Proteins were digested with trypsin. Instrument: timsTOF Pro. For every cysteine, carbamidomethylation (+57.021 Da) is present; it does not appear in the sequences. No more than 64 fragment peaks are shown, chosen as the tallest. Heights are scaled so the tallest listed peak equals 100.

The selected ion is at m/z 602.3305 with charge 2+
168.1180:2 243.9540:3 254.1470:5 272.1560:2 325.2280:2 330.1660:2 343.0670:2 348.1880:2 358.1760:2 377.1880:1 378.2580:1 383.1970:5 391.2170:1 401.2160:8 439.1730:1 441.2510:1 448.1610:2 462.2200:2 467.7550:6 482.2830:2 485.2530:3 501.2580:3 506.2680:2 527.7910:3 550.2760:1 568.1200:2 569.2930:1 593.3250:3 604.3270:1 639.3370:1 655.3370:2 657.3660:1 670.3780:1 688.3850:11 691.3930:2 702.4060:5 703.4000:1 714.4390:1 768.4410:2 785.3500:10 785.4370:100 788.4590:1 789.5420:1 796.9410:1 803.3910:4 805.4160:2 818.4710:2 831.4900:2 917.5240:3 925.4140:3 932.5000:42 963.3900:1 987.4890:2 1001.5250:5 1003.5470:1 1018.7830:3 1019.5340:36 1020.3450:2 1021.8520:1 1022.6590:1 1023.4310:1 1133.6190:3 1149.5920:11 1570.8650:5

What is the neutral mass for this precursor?
Take the m/z, subtract 1.00728, multiply what remains by 2, and you get 1202.646 Da.

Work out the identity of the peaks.
m/z 462.2200: y4
m/z 688.3850: y6
m/z 785.4370: y7
m/z 932.5000: y8
m/z 1019.5340: y9
m/z 272.1560: b3
m/z 330.1660: y3-NH3
m/z 670.3780: y6-H2O
m/z 1001.5250: y9-H2O
m/z 501.2580: y9-H2O 2+
m/z 254.1470: b3-H2O
m/z 401.2160: b4-H2O
m/z 593.3250: parent-H2O 2+
m/z 348.1880: internal-LSF

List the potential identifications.
ALSFPLLDEAK
Probability: 99%

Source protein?
Uncharacterized protein (PDIGIT_LOCUS11428, A0A9W4XRT3), residues 103 to 113.

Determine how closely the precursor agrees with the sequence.
The calculated m/z equals 602.3346; accordingly, the error equals -6.8 ppm.

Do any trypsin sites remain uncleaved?
No missed cleavages.

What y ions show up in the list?
y4, y6, y7, y8 and y9.